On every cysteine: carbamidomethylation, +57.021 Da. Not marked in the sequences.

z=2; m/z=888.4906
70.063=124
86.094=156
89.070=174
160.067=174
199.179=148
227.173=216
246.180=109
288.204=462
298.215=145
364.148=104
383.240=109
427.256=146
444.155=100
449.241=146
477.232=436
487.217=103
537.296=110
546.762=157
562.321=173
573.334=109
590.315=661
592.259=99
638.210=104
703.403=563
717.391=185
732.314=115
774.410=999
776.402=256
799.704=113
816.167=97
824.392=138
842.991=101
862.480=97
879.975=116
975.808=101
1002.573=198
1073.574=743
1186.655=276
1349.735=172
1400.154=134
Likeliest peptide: IIAEYIWIGGSGLDLR
Confidence: 99%
PTMs: none
Molecular formula: C83H130N20O23
Calculated monoisotopic mass: 1774.9618 Da
Explained intensity: 71%
Bond coverage: 9 of 15
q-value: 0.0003
Source protein: Glutamine synthetase (L484_001109, W9SNP7)
Protein positions: 19-34
Stretches of unproven order: W7-I8, G10-S11, G12-D14, L15-R16
Assigned peaks: y2+ at 288.204; y5+ at 573.334; y7+ at 717.391; y8+ at 774.410; y10+ at 1073.574; y10++ at 537.296; y11+ at 1186.655; y12+ at 1349.735; b2+ at 227.173; b3+ at 298.215; b4+ at 427.256; b5+ at 590.315; b6+ at 703.403; b8+ at 1002.573; a2+ at 199.179; a5+ at 562.321; precursor-NH3++ at 879.975; int. AEY at 364.148; int. IAEY at 477.232; imm(L/I) at 86.094

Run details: Derived from Morus alba. Conditions of this sample: material: suspension culture cells; extract: total protein, phenol extraction, tryptic digest. The protein sample was treated with trypsin for digestion. These are CID spectra acquired on 6550 iFunnel Q-TOF LC/MS.